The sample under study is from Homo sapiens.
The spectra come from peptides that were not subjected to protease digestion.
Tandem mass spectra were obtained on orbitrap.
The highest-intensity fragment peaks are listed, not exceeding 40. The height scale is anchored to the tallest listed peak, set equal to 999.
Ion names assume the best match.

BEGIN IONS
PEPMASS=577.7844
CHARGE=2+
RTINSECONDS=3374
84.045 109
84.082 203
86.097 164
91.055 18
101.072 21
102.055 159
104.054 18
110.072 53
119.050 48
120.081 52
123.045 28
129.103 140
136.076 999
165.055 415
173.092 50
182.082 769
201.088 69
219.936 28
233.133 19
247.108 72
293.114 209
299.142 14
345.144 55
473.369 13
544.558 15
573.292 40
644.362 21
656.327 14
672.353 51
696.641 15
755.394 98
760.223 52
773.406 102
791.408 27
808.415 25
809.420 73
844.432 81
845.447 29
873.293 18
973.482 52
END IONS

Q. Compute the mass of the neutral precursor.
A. 1153.554 Da, which is the difference m/z − 1.00728 multiplied by 2.

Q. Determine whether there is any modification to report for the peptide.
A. No modification to report.

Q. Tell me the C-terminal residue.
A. It is tyrosine (Y).

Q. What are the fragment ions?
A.
m/z 182.082: y_1
m/z 573.292: b_5
m/z 672.353: b_6
m/z 773.406: b_7
m/z 844.432: b_8
m/z 973.482: b_9
m/z 293.114: y_2-18
m/z 755.394: b_7-18
m/z 644.362: a_6
m/z 173.092: int. TA
m/z 201.088: int. AE
m/z 84.045: imm(E-18)
m/z 84.082: imm(K-17)
m/z 86.097: imm(L/I)
m/z 102.055: imm(E)
m/z 136.076: imm(Y)

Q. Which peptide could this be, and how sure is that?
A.
1) KSLEDVTAEY (99%)

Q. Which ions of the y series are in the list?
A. y1.